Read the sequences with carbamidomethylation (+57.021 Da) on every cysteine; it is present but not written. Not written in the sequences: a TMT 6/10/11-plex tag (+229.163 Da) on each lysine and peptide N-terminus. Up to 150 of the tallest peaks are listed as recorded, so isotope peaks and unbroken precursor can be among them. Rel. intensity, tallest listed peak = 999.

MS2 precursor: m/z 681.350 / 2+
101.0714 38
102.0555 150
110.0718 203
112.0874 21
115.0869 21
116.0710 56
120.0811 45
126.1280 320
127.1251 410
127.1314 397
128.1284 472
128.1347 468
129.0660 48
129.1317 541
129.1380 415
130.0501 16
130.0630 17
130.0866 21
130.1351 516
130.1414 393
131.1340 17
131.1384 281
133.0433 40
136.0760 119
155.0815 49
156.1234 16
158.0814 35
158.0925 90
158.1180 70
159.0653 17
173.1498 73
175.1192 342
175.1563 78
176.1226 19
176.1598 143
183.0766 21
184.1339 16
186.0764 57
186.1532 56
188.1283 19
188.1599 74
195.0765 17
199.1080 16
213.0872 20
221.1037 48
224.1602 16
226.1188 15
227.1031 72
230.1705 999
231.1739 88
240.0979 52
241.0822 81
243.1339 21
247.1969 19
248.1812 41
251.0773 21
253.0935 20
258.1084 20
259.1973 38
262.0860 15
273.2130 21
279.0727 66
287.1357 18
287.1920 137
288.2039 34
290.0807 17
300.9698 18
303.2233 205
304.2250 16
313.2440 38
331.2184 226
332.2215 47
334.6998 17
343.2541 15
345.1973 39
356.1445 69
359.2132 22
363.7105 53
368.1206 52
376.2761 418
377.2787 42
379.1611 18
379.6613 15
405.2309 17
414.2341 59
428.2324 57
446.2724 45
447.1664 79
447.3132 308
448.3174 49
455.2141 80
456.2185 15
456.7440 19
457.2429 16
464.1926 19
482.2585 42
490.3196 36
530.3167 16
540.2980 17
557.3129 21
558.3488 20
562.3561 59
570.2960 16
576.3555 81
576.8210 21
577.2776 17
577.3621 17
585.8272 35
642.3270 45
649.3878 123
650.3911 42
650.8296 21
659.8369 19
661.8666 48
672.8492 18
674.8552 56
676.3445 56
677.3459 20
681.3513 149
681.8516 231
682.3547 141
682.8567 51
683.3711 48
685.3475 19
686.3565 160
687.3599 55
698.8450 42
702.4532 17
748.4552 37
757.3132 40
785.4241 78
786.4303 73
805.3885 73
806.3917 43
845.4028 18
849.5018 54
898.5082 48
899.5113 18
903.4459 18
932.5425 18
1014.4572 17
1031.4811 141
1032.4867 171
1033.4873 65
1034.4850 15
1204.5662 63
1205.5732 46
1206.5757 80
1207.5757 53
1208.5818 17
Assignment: TPEEVICER
Confidence in the match: near certain, 99%
PTMs: only the fixed ones
Calculated mass: 1360.6860 Da
Matched intensity: 64%
Source protein: Ankyrin repeat and LEM domain-containing protein 2 (Ankle2, Q6P1H6)
Protein positions: 456-464
Residues whose order the peaks leave open: P2-E3, C7-E8
Fragment matches: 230.1705 (cleaved tag) | 129.1317 (reporter) | 130.1351 (reporter) | 128.1284 (reporter) | 128.1347 (reporter) | 129.1380 (reporter) | 127.1251 (reporter) | 127.1314 (reporter) | 130.1414 (reporter) | 175.1192 (y_1) | 126.1280 (reporter) | 131.1384 (reporter) | 681.8516 (prec++ isotope) | 331.2184 (b_1) | 303.2233 (a_1) | 1032.4867 (y_8 isotope) | 686.3565 (b_4) | 102.0555 (Imm-E) | 681.3513 (prec++) | 1031.4811 (y_8) | 682.3547 (prec++ 2nd isotope) | 158.0925 (y_1-NH3) | 231.1739 (cleaved tag isotope) | 455.2141 (internal-PEEV) | 447.1664 (y_3-NH3) | 785.4241 (b_5) | 805.3885 (y_6) | 786.4303 (b_5 isotope) | 356.1445 (internal-PEE) | 1033.4873 (y_8 2nd isotope) | 676.3445 (y_5) | 687.3599 (b_4 isotope) | 682.8567 (prec++ 3rd isotope) | 898.5082 (b_6) | 332.2215 (b_1 isotope) | 806.3917 (y_6 isotope) | 133.0433 (Imm-C(cam)) | 112.0874 (Imm-R-NH3) | 557.3129 (b_3) | 677.3459 (y_5 isotope) | 176.1226 (y_1 isotope) | 464.1926 (y_3) | 287.1357 (y_2-NH3) | 899.5113 (b_6 isotope) | 577.2776 (y_4) | 131.1340 (reporter) | 1014.4572 (y_8-NH3) | 304.2250 (a_1 isotope) | 1034.4850 (y_8 3rd isotope) | 456.2185 (internal-PEEV isotope)

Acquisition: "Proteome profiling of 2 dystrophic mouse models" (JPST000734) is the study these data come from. Biological source: Mus musculus. Experimental condition: strain: C57BL/6 background; material: tibialis anterior muscle; health: mixed: healthy and Duchenne muscular dystrophy models; time: 16 weeks of age; multiplexed genotypes: wild type, mdx, mdx52 (3 mice each); fraction: IEF fraction 32. Proteins were proteolysed with trypsin. Instrument = Q Exactive; fragmentation = HCD.